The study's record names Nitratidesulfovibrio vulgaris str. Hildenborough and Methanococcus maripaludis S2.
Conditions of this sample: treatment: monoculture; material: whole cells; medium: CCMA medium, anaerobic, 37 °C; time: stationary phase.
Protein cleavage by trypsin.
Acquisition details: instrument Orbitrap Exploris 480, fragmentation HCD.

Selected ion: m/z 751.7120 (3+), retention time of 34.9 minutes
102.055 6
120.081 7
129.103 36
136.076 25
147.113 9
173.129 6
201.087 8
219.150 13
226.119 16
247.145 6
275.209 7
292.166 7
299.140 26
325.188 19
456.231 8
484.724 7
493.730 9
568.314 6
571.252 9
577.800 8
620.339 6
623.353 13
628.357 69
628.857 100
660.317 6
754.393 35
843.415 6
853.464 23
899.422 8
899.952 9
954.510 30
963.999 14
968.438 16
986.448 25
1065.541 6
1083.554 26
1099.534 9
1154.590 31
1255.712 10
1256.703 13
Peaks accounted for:
147.113: y1 +K
275.209: y2 +K
623.353: y5 +NAY
754.393: y6 +M
853.464: y7 +V
954.510: y8 +T
1083.554: y9 +E
1154.590: y10 +A
577.800: y10²⁺
843.415: y15²⁺
899.952: y16²⁺ +L
963.999: y17²⁺ +K
568.314: b4
899.422: b7 +DSE
986.448: b8 +S
493.730: b8²⁺
1099.534: b9 +I
129.103: y1-H2O
1065.541: y9-H2O
968.438: b8-H2O
484.724: b8-H2O²⁺
299.140: a2
201.087: internal AE
292.166: internal YK
102.055: imm. E
136.076: imm. Y
Matches: {"YYKLDSESIAETVMNAYKK": "99%"}
Modified residues: none
Elemental formula: C101H157N23O33S
Precursor error: +4.7 ppm
Intensity explained: 58%
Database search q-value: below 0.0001
Protein match: Transketoloase, C terminal half (MMP1113, Q6LY78)
Residues: 294-312